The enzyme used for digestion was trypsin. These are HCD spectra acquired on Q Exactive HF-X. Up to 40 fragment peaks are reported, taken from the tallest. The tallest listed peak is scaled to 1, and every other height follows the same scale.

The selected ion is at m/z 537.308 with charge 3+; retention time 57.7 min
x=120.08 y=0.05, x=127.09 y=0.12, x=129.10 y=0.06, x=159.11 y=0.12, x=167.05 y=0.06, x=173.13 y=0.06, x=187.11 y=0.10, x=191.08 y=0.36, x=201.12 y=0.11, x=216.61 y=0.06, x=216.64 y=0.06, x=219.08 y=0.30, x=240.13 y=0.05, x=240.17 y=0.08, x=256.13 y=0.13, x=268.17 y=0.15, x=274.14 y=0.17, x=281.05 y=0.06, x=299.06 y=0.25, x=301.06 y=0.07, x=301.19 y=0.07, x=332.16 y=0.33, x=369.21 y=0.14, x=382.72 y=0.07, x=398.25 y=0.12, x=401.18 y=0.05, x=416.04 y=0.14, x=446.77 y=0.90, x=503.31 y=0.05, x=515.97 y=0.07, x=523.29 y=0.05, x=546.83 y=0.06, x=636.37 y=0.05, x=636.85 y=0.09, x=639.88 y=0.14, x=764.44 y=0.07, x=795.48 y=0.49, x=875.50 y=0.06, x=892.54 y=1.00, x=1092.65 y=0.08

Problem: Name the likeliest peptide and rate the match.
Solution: M(+15.99)AISVSLPPLRQPGK
ID confidence: 99%

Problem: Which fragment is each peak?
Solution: 129.10 y1-H2O, 173.13 int. IS-CO, 187.11 y2-NH3, 191.08 a2, 201.12 int. IS, 219.08 b2, 256.13 int. SVS-H2O, 268.17 b3-CH4SO, 274.14 int. SVS, 301.19 y3, 332.16 b3, 398.25 y7 2+, 401.18 b4-H2O, 446.77 y8 2+, 503.31 y9 2+, 515.97 precursor-CH4SO 3+, 546.83 y10 2+, 639.88 y12 2+, 795.48 y7, 875.50 y8-NH3, 892.54 y8, 1092.65 y10